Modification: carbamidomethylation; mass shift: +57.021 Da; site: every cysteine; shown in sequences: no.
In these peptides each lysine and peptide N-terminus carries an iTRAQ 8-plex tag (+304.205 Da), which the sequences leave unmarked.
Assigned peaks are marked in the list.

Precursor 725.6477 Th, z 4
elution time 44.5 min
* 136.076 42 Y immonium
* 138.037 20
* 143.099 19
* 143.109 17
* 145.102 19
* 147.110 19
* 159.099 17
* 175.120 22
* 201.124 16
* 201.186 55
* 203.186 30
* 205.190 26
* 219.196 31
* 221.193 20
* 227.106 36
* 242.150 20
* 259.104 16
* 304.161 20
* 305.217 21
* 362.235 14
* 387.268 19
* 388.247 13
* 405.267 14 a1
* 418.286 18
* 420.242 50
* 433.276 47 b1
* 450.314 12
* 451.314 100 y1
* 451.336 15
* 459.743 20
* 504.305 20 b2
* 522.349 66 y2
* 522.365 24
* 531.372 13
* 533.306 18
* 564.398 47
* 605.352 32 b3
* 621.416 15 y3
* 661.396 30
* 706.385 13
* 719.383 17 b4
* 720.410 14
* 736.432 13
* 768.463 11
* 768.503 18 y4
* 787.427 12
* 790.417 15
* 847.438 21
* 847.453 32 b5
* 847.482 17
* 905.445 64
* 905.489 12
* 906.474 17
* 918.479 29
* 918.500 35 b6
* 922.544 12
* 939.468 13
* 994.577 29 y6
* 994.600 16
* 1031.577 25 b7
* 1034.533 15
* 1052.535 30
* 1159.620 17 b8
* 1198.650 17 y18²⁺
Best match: QATNQALQLLQDNYPEFVAK
Probability correct: 99%
Modifications: only the fixed ones
Monoisotopic mass: 2898.5701 Da
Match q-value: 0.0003
Observed mass: 2898.562 Da

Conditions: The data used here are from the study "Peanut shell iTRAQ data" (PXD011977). Sample: Arachis hypogaea. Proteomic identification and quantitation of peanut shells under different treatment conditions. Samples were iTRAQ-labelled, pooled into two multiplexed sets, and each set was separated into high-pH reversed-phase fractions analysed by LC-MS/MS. Recorded for this sample: run type: fraction series; material: shell; extract: high-pH reversed-phase peptide fraction; itraq channels: mixed treatment conditions. Digestion of the proteins employed trypsin. Acquired on TripleTOF 5600.